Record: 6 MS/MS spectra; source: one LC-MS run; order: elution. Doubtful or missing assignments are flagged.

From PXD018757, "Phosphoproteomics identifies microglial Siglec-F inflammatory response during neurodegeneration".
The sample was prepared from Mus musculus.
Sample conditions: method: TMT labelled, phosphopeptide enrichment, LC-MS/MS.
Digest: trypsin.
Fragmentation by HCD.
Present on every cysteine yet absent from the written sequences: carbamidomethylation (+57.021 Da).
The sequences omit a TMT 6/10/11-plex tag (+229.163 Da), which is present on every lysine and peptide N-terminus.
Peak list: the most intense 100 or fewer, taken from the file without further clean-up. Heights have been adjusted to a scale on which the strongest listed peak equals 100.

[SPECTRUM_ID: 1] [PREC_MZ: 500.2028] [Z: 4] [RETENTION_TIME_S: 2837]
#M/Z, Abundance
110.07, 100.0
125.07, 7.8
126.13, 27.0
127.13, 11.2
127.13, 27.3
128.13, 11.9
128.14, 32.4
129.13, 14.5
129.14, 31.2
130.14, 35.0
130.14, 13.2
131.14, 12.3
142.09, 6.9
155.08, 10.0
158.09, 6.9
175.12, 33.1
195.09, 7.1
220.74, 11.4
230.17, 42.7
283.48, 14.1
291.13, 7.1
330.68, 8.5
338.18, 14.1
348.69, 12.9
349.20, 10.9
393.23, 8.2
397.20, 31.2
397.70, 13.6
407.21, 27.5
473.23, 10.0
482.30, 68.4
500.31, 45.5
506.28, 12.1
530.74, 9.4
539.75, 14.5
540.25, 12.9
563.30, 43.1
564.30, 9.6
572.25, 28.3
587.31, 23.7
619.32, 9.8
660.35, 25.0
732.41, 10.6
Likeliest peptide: YHGHS(ph)M(ox)SDPGVS(ph)YR, fairly high; alternatively YHGHSM(ox)S(ph)DPGVS(ph)YR, very low
These differ only in where the modification sits.
Chemical formula: C76[13C]4H119N22[15N]O31P2S
Precursor error: +3.9 ppm
Cleavages seen: 4 of 13
Taxon: Mus musculus
Order not shown by the fragments: H2-G3, H4-S12
Fragment annotation (best match):
110.07,H immonium
126.13,reporter ion
127.13,reporter ion
127.13,reporter ion
128.13,reporter ion
128.14,reporter ion
129.13,reporter ion
129.14,reporter ion
130.14,reporter ion
130.14,reporter ion
131.14,reporter ion
155.08,int PG
158.09,y1-17
175.12,y1
195.09,int HG
230.17,intact tag
330.68,y6-98^2
338.18,y2
393.23,b1
397.20,b5-98^2
397.70,b5-98^2 isotope
407.21,y3-98
506.28,y4-98
563.30,y5-98
564.30,y5-98 isotope
587.31,b3
660.35,y6-98

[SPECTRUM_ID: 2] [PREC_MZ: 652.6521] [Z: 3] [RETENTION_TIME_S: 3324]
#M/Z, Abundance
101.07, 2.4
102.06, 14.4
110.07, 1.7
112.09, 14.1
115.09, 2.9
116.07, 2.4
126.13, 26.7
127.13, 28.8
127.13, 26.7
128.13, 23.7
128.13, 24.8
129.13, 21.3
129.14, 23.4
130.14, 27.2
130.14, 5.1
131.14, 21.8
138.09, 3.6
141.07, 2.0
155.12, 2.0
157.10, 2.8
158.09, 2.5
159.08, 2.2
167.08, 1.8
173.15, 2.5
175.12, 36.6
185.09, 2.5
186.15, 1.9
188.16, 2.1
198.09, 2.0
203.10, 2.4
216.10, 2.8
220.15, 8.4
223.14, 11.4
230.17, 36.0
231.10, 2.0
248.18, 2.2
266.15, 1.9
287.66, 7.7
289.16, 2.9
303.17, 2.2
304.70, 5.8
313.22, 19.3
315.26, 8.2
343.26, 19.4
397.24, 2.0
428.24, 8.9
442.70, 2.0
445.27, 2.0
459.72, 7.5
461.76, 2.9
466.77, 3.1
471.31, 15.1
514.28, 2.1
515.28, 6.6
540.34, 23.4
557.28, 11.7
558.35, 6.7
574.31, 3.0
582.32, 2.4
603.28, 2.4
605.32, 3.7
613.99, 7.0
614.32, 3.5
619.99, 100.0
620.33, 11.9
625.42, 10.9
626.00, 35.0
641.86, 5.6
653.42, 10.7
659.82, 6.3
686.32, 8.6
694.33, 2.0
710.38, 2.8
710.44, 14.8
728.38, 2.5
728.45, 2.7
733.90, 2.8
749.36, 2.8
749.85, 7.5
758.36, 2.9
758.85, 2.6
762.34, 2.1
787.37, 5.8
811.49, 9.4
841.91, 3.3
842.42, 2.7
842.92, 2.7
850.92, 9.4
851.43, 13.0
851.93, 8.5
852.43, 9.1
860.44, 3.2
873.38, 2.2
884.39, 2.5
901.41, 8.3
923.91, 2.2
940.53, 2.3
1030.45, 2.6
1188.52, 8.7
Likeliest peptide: LQS(ph)IGTENTEENRR, high
Chemical formula: C73[13C]4H132N24[15N]O32P
Precursor error: +1.7 ppm
Cleavages seen: 8 of 13
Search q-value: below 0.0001
Order not shown by the fragments: G5-E7, N8-E10, N12-R13
Fragment annotation:
101.07,Q immonium
102.06,E immonium
112.09,R-17 immonium
126.13,reporter ion
127.13,reporter ion
127.13,reporter ion
128.13,reporter ion
128.13,reporter ion
129.13,reporter ion
129.14,reporter ion
130.14,reporter ion
130.14,reporter ion
131.14,reporter ion
141.07,int GT-18
158.09,y1-17
159.08,int GT
175.12,y1
198.09,int NT-18
203.10,int TE-28
216.10,int NT
223.14,y3^2
230.17,intact tag
231.10,int TE
287.66,y4^2
315.26,a1
343.26,b1
428.24,y3-17
445.27,y3
459.72,y7^2
471.31,b2
540.34,b3-98
557.28,y4-17
574.31,y4
603.28,y10^2
619.99,p-98^3
620.33,p-98^3 isotope
659.82,y11^2
686.32,y5-17
694.33,y12-98^2
710.44,b5-98
758.36,y13-98^2
787.37,y6-17
811.49,b6-98
901.41,y7-17
940.53,b7-98
1030.45,y8-17
1188.52,y10-17

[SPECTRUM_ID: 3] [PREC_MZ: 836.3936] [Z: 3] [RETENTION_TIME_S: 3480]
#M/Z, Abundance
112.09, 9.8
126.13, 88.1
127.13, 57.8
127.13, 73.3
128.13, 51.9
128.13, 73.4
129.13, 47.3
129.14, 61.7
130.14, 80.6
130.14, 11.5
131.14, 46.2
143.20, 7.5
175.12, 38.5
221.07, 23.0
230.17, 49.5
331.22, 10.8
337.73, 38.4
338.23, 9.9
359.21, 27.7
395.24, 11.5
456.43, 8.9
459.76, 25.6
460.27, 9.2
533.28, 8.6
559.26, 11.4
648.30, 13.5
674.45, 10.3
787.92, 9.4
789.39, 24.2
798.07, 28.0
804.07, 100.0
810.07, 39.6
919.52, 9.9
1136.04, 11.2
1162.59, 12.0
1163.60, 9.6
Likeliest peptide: ESSDS(ph)TNTTIEDEDAKAR, low; alternatively ESSDST(ph)NTTIEDEDAKAR, very low; alternatively ESSDSTNT(ph)TIEDEDAKAR, very low; alternatively ESSDSTNTT(ph)IEDEDAKAR, very low
These differ only in where the modification sits.
Taxon: Mus musculus
Fragment annotation (best match):
112.09,R-17 immonium
126.13,reporter ion
127.13,reporter ion
127.13,reporter ion
128.13,reporter ion
128.13,reporter ion
129.13,reporter ion
129.14,reporter ion
130.14,reporter ion
130.14,reporter ion
131.14,reporter ion
175.12,y1
230.17,intact tag
331.22,a1
337.73,y4^2
338.23,y4^2 isotope
359.21,b1
395.24,y5^2
459.76,y6^2
460.27,y6^2 isotope
533.28,b3
648.30,b4
674.45,y4
1162.59,y8
1163.60,y8 isotope

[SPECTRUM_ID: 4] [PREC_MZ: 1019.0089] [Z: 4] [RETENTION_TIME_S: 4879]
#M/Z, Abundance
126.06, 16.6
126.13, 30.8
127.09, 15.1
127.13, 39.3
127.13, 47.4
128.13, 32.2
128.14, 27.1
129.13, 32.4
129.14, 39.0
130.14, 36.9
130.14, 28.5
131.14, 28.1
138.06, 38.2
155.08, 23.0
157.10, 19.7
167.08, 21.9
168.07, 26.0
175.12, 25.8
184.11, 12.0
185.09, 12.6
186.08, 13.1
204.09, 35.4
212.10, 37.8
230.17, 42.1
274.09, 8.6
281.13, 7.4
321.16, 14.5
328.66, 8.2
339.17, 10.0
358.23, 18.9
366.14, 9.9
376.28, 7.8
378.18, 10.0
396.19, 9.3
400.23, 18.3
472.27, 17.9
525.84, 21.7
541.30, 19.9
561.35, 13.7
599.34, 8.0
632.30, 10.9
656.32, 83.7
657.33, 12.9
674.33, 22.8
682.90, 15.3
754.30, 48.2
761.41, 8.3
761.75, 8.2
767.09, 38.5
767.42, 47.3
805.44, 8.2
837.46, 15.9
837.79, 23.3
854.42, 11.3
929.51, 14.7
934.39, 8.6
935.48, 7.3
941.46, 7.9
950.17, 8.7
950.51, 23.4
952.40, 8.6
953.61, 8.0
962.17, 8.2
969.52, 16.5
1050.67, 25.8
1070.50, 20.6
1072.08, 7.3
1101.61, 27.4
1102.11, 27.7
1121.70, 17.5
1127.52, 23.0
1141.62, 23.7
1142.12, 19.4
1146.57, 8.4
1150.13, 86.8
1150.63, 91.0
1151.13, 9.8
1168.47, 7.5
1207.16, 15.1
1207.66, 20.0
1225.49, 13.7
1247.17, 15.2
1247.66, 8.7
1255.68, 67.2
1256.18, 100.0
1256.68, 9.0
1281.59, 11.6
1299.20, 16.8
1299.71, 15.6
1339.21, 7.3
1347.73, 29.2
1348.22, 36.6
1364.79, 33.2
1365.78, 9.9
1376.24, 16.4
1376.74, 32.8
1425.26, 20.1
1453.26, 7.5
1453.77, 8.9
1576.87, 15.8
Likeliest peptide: QNS(ph)DPTSEGPGPSPNPPSWVRPDNEAPPKVPQR, high
Chemical formula: C168[13C]8H273N48[15N]2O59P
Precursor error: +5.4 ppm
Cleavages seen: 20 of 32
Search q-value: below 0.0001
Taxon: Mus musculus
Order not shown by the fragments: S3-D4, P5-T6, S7-E8, P17-R21, P22-D23, N24-E25, P28-V30, P31-Q32
Fragment annotation:
126.13,reporter ion
127.09,int GP-28
127.13,reporter ion
127.13,reporter ion
128.13,reporter ion
128.14,reporter ion
129.13,reporter ion
129.14,reporter ion
130.14,reporter ion
130.14,reporter ion
131.14,reporter ion
155.08,int GP
157.10,int PS-28
167.08,int PS-18
175.12,y1
184.11,int PN-28
185.09,int PS
212.10,int PN
230.17,intact tag
339.17,int PGPS
358.23,b1
396.19,int PSPN
400.23,y3
472.27,b2
525.84,y7^2
541.30,b3-98
561.35,y8^2
656.32,b4-98
657.33,b4-98 isotope
682.90,y10^2
754.30,b4
767.09,y18^3
767.42,y18^3 isotope
837.46,y20^3
837.79,y20^3 isotope
854.42,b6-98
934.39,b6-18
941.46,b7-98
950.17,y24^3
950.51,y24^3 isotope
952.40,b6
953.61,y6
1050.67,y7
1070.50,b8-98
1101.61,y17^2
1102.11,y17^2 isotope
1121.70,y8
1127.52,b9-98
1141.62,y18-17^2
1142.12,y18-17^2 isotope
1150.13,y18^2
1150.63,y18^2 isotope
1151.13,y18^2 2nd isotope
1168.47,b8
1207.16,y19^2
1207.66,y19^2 isotope
1225.49,b9
1247.17,y20-17^2
1247.66,y20-17^2 isotope
1255.68,y20^2
1256.18,y20^2 isotope
1256.68,y20^2 2nd isotope
1281.59,b11-98
1299.20,y21^2
1347.73,y22^2
1348.22,y22^2 isotope
1364.79,y10
1376.24,y23^2
1376.74,y23^2 isotope
1453.26,y25^2
1453.77,y25^2 isotope
1576.87,y12

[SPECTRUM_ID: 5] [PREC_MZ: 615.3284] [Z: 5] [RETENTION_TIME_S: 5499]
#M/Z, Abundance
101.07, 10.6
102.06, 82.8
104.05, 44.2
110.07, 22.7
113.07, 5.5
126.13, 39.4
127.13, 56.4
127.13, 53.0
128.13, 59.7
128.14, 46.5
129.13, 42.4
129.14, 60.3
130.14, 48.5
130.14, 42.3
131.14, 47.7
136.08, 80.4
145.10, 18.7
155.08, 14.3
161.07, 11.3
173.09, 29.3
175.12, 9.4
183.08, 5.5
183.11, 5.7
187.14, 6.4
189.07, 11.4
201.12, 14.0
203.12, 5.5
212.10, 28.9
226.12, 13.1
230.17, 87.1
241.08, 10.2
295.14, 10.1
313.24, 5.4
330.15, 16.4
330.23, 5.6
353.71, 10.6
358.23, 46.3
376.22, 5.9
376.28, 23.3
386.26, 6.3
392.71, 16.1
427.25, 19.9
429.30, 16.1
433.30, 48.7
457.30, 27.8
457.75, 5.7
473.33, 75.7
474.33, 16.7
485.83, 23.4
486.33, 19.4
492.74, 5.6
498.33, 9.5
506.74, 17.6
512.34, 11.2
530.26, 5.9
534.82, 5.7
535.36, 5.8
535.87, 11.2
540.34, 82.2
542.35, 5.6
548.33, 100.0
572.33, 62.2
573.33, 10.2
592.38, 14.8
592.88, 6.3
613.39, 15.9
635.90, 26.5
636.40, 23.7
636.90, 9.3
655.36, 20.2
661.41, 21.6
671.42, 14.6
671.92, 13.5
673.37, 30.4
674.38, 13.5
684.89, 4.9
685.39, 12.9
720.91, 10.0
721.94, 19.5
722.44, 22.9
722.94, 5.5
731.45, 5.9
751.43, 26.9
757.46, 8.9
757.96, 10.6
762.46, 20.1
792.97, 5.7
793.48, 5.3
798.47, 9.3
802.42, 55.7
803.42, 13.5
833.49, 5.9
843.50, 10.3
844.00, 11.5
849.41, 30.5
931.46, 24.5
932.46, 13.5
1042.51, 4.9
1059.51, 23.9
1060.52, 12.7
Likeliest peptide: QVDTEEAGMVTAATASNVKAS(ph)PK, high
Chemical formula: C119[13C]12H222N30[15N]3O46PS
Precursor error: +7.7 ppm
Cleavages seen: 11 of 22
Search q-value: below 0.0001
Taxon: Mus musculus
Order not shown by the fragments: A7-G8, M9-A15, S16-V18, K19-S21
Fragment annotation:
101.07,Q immonium
102.06,E immonium
104.05,M immonium
126.13,reporter ion
127.13,reporter ion
127.13,reporter ion
128.13,reporter ion
128.14,reporter ion
129.13,reporter ion
129.14,reporter ion
130.14,reporter ion
130.14,reporter ion
131.14,reporter ion
230.17,intact tag
330.23,a1
358.23,b1
376.28,y1
429.30,a2
457.30,b2
473.33,y2
474.33,y2 isotope
485.83,y5-98^2
486.33,y5-98^2 isotope
534.82,y5^2
535.36,y6-98^2
542.35,y3-98
572.33,b3
573.33,b3 isotope
592.38,y7-98^2
592.88,y7-98^2 isotope
613.39,y4-98
635.90,y8-98^2
636.40,y8-98^2 isotope
636.90,y8-98^2 2nd isotope
655.36,b4-18
671.42,y9-98^2
671.92,y9-98^2 isotope
673.37,b4
674.38,b4 isotope
684.89,y8^2
721.94,y10-98^2
722.44,y10-98^2 isotope
722.94,y10-98^2 2nd isotope
757.46,y11-98^2
757.96,y11-98^2 isotope
792.97,y12-98^2
793.48,y12-98^2 isotope
802.42,b5
803.42,b5 isotope
843.50,y13-98^2
844.00,y13-98^2 isotope
931.46,b6
932.46,b6 isotope
1059.51,b8
1060.52,b8 isotope

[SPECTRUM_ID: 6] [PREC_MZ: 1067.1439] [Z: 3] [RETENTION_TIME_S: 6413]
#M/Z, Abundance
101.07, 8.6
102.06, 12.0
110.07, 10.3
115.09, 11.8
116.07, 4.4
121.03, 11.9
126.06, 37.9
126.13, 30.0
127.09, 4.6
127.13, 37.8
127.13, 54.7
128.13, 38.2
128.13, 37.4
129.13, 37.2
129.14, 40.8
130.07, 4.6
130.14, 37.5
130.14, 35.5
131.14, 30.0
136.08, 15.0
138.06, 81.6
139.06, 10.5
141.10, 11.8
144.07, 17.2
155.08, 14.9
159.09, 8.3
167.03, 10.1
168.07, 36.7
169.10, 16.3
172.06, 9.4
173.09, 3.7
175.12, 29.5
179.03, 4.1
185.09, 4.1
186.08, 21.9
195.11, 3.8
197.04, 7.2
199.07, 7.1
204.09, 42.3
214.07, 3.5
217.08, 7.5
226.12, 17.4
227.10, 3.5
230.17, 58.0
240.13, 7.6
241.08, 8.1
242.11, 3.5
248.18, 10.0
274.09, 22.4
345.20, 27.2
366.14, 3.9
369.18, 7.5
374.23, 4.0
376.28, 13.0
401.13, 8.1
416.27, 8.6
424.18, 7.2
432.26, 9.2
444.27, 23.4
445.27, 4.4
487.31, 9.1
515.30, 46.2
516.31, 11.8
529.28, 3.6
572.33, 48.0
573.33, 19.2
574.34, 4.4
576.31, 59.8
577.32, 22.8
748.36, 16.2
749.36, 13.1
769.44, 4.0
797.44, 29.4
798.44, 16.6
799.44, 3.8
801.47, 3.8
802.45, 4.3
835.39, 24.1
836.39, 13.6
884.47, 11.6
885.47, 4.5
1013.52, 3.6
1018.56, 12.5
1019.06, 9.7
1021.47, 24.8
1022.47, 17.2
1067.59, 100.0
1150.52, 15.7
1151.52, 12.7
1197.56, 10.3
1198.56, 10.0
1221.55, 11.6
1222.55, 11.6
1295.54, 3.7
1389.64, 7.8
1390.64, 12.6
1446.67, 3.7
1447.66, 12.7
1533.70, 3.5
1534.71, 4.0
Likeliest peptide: DVAGPQSES(ph)DLEESGPAAEWSGDGSGSLR, high
Chemical formula: C126[13C]4H201N35[15N]O56P
Precursor error: +8.4 ppm
Cleavages seen: 19 of 28
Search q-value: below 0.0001
Taxon: Mus musculus
Order not shown by the fragments: P5-Q6, S9-D10, L11-E13, P16-A17, G22-D23, G24-S25, G26-L28
Fragment annotation:
101.07,Q immonium
102.06,E immonium
126.13,reporter ion
127.13,reporter ion
127.13,reporter ion
128.13,reporter ion
128.13,reporter ion
129.13,reporter ion
129.14,reporter ion
130.14,reporter ion
130.14,reporter ion
131.14,reporter ion
159.09,W immonium
175.12,y1
226.12,int AGP
230.17,intact tag
240.13,int PAA
242.11,int SGP
345.20,b1
369.18,int PAAE
416.27,a2
432.26,y4
444.27,b2
445.27,b2 isotope
487.31,a3
515.30,b3
516.31,b3 isotope
572.33,b4
573.33,b4 isotope
576.31,y6
577.32,y6 isotope
748.36,y8
749.36,y8 isotope
769.44,a6
797.44,b6
798.44,b6 isotope
799.44,b6 2nd isotope
835.39,y9
836.39,y9 isotope
884.47,b7
885.47,b7 isotope
1013.52,b8
1021.47,y10
1022.47,y10 isotope
1150.52,y11
1151.52,y11 isotope
1197.56,b10-98
1198.56,b10-98 isotope
1221.55,y12
1222.55,y12 isotope
1295.54,b10
1389.64,y14
1390.64,y14 isotope
1446.67,y15
1533.70,y16
1534.71,y16 isotope